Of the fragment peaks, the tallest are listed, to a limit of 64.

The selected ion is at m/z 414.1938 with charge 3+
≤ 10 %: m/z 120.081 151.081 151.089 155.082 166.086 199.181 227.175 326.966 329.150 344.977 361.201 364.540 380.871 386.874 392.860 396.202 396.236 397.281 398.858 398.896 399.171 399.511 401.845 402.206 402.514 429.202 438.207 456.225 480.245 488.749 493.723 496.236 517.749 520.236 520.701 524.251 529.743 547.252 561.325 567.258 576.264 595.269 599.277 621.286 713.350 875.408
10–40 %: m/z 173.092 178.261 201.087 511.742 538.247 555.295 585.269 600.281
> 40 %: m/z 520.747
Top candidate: AEEAM[Oxidation]KHVYF (very high, 99%)
Modifications: oxidation on M5; Formula: C56H81N13O17S; Precursor mass error: +0.1 ppm; Matched intensity: 59%; Cleavages seen: 5 of 9; Protein match: Cyclin-dependent kinase 17 (CDK17, Q00537); Residues: 464-473; Precursor neutral mass: 1239.560 Da; Order taken from the database: A4-V8
Peak labels: 120.081 -> Imm-F | 166.086 -> y1 | 173.092 -> a2 | 201.087 -> b2 | 329.150 -> y2 | 392.860 -> precursor-CH4SO+++ | 456.225 -> y7++ | 488.749 -> y8-CH4SO++ | 511.742 -> y8-H2O++ | 520.747 -> y8++ | 538.247 -> b9++ | 576.264 -> y9-H2O++ | 585.269 -> y9++

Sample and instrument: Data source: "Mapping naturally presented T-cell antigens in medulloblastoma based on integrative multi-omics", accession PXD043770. The sample is from Homo sapiens. Sample details: material: brain tumor tissue; clinical group: medulloblastoma; extract: HLA class I immunoprecipitation (W6/32). The peptides went into the measurement without being digested by a protease. These are CID spectra acquired on Orbitrap Fusion Lumos.